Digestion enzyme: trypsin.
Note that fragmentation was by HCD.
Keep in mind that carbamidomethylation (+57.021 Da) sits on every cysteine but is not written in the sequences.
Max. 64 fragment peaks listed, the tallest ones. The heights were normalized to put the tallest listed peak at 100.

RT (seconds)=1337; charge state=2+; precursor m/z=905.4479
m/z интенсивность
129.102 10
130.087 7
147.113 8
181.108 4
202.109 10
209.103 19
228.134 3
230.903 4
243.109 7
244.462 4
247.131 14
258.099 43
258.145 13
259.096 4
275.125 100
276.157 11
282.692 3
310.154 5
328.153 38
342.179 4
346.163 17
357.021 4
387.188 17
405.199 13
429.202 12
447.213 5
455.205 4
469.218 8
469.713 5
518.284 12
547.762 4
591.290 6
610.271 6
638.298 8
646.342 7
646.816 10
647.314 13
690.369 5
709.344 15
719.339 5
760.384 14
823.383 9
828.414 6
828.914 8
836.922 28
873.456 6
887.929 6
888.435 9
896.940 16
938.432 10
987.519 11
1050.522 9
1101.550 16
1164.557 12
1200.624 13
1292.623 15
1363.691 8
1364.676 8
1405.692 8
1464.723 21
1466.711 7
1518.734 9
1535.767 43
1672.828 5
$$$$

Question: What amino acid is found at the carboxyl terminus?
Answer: Lysine, i.e. K.

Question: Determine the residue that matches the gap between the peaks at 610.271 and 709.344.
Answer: Observed difference: 99.073. Matching residue: valine (V). Residue mass: 99.068.

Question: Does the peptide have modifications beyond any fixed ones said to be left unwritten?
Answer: No modification to report.

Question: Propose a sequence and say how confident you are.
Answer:
1. HHATYVNNLNQIEEK (prob. 99%)

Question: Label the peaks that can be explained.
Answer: b2 at 275.125; y13 at 1535.767; b3-H2O at 328.153; y14²⁺ at 836.922; y12 at 1464.723; internal-HA at 209.103; b3 at 346.163; y3-H2O at 387.188; precursor-NH3²⁺ at 896.940; y9 at 1101.550; b6 at 709.344; b11 at 1292.623; a2 at 247.131; y6 at 760.384; b11²⁺ iso1 at 647.314; y3 at 405.199; y10 at 1200.624; y2-H2O at 258.145; b10 at 1164.557; b4-H2O at 429.202; y4 at 518.284; y2 at 276.157; y8 at 987.519; y1-H2O at 129.102; b11²⁺ at 646.816; b9 at 1050.522; y13-NH3 at 1518.734; b7 at 823.383; b8²⁺ at 469.218; y11 at 1363.691; b12 at 1405.692; y14-NH3²⁺ iso1 at 828.914; y1 at 147.113; b11-NH3²⁺ at 638.298; y1-NH3 at 130.087; internal-NQ at 243.109; y5 at 646.342; y7 at 873.456; y14-NH3²⁺ at 828.414; b5 at 610.271; b4 at 447.213; y14 at 1672.828; internal-HAT at 310.154; internal-NNL at 342.179; internal-HA-CO at 181.108; internal-EE at 259.096; internal-NL at 228.134

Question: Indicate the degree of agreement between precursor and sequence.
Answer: The calculated value is m/z 905.4476, and the resulting error is +0.4 ppm.